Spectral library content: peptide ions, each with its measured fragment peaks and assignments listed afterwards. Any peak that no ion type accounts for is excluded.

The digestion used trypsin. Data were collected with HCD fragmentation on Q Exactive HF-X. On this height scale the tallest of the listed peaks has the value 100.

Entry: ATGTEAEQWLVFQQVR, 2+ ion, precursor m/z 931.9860
173.095;12 b2,
175.122;30 y1,
274.191;13 y2,
313.156;10 b4-H2O,
331.166;8 b4,
402.252;23 y3,
442.199;25 b5-H2O,
460.211;11 b5,
530.313;35 y4,
642.280;12 b7-H2O,
677.384;100 y5,
770.340;9 b8-H2O,
776.453;76 y6,
788.359;9 b8,
889.538;71 y7,
974.440;9 b9,
1075.619;68 y8,
1186.644;9 y9-NH3,
1203.680;47 y9,
1332.722;38 y10,
1403.764;27 y11
Conf.: almost certain

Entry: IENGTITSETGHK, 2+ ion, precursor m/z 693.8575
147.115;7 y1,
172.074;6 int NG,
215.142;74 a2,
243.137;80 b2,
255.113;13 int NGT-H2O,
273.123;11 int NGT,
284.176;7 y2,
341.195;9 y3,
357.182;12 b3,
442.246;17 y4,
478.251;7 y9-H2O 2+,
487.257;7 y9 2+,
497.242;16 b5-H2O,
498.231;9 b5-NH3,
515.252;9 b5,
563.788;16 y11-H2O 2+,
571.292;7 y5,
572.791;29 y11 2+,
628.309;19 y12-H2O 2+,
637.312;15 y12 2+,
658.324;34 y6,
684.849;16 p-H2O 2+,
685.345;18 p-NH3 2+,
741.357;7 y7-H2O,
759.373;100 y7,
872.460;61 y8,
973.509;22 y9,
1030.532;35 y10,
1126.564;9 y11-H2O,
1127.552;12 y11-NH3,
1144.574;65 y11,
1273.609;9 y12
Conf.: almost certain

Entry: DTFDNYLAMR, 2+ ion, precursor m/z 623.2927
120.083;100 imm(F),
136.078;8 imm(Y),
157.136;22 int LA-CO,
175.122;21 y1,
185.131;17 int LA,
189.090;34 a2,
199.075;9 b2-H2O,
217.084;23 b2,
263.107;9 int FD,
306.163;12 y2,
346.144;10 b3-H2O,
377.201;34 y3,
490.288;36 y4,
653.354;24 y5,
767.397;37 y6,
865.391;8 y7-NH3,
882.426;51 y7,
1029.496;32 y8
Conf.: almost certain

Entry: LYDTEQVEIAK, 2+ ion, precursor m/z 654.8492
129.104;15 y1-H2O,
130.089;7 y1-NH3,
136.078;80 imm(Y),
147.115;18 y1,
200.142;6 y2-H2O,
217.085;5 int DT,
218.153;13 y2,
249.163;100 a2,
258.112;6 int EQ,
277.159;20 b2,
279.102;8 int YD,
331.239;9 y3,
392.188;9 b3,
460.284;11 y4,
687.416;11 y6,
816.464;11 y7,
917.507;22 y8,
1014.526;6 y9-H2O,
1032.535;65 y9,
1195.604;15 y10
Conf.: almost certain